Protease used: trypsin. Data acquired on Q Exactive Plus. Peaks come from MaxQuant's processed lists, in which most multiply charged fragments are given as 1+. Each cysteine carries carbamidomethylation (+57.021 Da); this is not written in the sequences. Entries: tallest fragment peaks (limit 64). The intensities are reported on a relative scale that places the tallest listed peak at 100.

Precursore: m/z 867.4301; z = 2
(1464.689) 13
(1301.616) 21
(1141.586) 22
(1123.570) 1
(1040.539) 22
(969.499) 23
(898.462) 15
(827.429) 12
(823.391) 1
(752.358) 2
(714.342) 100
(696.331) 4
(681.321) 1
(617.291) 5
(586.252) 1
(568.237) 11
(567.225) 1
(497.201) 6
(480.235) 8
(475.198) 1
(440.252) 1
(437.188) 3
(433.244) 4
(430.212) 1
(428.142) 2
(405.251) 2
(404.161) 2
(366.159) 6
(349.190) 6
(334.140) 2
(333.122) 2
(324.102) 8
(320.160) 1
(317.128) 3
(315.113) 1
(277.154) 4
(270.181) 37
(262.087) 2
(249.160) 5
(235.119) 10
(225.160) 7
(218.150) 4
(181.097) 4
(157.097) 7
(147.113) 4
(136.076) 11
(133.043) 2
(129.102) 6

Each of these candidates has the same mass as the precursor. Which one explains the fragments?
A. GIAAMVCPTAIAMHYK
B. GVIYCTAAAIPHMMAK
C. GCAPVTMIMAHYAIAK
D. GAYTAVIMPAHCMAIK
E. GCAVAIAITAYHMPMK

B; GVIYCTAAAIPHMMAK. The counts of b and y ions that match are 1 for A, 16 for B, 2 for C, 1 for D and 1 for E.

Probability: 99%
Labelled peaks:
* 714.342 = y6
* 270.181 = b3
* 969.499 = y9
* 1141.586 = y11
* 1040.539 = y10
* 1301.616 = y12
* 898.462 = y8
* 1464.689 = y13
* 827.429 = y7
* 136.076 = Imm-Y
* 568.237 = int(PHMMA)
* 235.119 = int(PH)
* 480.235 = y4
* 324.102 = int(YC)
* 157.097 = b2
* 366.159 = int(PHM)
* 497.201 = int(PHMM)
* 349.190 = y3
* 129.102 = a2
* 249.160 = int(IY-28)
* 617.291 = y5
* 218.150 = y2
* 277.154 = int(IY)
* 147.113 = y1
* 433.244 = b4
* 437.188 = int(IYC)
* 133.043 = Imm-C(cam)
* 333.122 = int(CTA)
* 405.251 = a4
* 262.087 = int(CT)
* 404.161 = int(CTAA)
* 315.113 = int(CTA-18)
* 1123.570 = y11-18